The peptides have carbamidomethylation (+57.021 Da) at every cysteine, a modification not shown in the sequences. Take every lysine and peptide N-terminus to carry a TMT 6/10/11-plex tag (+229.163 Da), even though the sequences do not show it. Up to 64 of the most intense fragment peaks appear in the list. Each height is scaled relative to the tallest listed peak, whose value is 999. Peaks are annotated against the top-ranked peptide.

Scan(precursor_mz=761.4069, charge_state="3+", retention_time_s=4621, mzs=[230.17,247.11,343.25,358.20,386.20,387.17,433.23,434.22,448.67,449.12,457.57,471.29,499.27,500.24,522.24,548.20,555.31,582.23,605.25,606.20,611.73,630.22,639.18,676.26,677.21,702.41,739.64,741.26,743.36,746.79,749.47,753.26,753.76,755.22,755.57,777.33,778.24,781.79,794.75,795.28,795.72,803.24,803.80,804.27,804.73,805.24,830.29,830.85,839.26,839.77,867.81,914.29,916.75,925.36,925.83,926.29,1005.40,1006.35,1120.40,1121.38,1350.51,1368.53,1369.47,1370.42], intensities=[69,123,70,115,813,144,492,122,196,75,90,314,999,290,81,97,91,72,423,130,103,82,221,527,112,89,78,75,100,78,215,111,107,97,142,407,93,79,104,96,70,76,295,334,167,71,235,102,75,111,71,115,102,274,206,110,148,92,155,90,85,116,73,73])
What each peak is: 433.23 is y2 | 548.20 is y3 | 605.25 is y4 | 676.26 is y5 | 777.33 is y6 | 457.57 is y7^2 | 582.23 is y9^2 | 639.18 is y10^2 | 343.25 is b1 | 555.31 is b3 | 702.41 is b4 | 803.24 is b5 | 1005.40 is b7 | 1120.40 is b8 | 611.73 is b9^2 | 1368.53 is b10 | 753.26 is b11^2 | 804.27 is b12^2 | 839.77 is b13^2 | 867.81 is b14^2 | 925.36 is b15^2 | 358.20 is y1-H2O | 630.22 is y10-H2O^2 | 781.79 is y13-H2O^2 | 830.29 is b13-H2O^2 | 914.29 is y7 or y15^2 | 755.57 is p-H2O^3 | 434.22 is y2 iso1 | 606.20 is y4 iso1 | 677.21 is y5 iso1 | 778.24 is y6 iso1 | 1006.35 is b7 iso1 | 1121.38 is b8 iso1 | 1369.47 is b10 iso1
Sequence: LLVFTSDDTFHTAGDGK
Confidence: 0.99
Modifications: only the fixed ones
Molecular formula: C97[13C]8H162N22[15N]2O32
Error: -0.3 ppm
Bonds covered: 13 of 16
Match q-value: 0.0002
Measured neutral mass: 2281.199 Da

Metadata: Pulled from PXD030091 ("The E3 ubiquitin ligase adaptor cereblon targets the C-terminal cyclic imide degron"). Organisms in this study: Homo sapiens and Bos taurus. Sample details: strain: MM.1S; material: cells. Peptides were generated by digestion with trypsin. Data were collected with CID fragmentation on Orbitrap Fusion Lumos. Fragment tolerance: 0.5 m/z.